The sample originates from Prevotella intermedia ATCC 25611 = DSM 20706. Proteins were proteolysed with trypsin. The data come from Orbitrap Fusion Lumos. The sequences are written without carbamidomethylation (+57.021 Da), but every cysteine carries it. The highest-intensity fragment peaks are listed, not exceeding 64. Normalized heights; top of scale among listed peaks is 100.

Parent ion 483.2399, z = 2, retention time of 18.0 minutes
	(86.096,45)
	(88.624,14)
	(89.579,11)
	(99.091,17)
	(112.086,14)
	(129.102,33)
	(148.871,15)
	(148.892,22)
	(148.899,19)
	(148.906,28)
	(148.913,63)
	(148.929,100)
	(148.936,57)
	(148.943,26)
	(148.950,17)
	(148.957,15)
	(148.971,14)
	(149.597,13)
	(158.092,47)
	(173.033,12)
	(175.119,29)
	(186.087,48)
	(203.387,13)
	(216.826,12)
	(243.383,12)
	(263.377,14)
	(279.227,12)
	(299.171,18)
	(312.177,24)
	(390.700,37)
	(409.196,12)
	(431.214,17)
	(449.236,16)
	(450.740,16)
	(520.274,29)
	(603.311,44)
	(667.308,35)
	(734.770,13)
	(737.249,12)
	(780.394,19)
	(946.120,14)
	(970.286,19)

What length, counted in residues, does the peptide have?
It contains 8 residues.

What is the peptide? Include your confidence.
NAIM[Oxidation]AHHR
How sure: 99%

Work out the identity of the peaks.
86.10 = immonium L/I, 112.09 = immonium R-NH3, 158.09 = a2, 175.12 = y1, 186.09 = b2, 299.17 = b3, 312.18 = y2, 390.70 = y6^2, 449.24 = y3, 520.27 = y4, 603.31 = y5-CH4SO, 667.31 = y5, 780.39 = y6

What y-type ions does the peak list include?
y1, y2, y3, y4, y5 and y6.

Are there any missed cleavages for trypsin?
There are none.

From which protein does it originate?
Small ribosomal subunit protein uS8 (rpsH, A0A0S3UJH9), residues 14 to 21.

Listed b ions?
b2 and b3.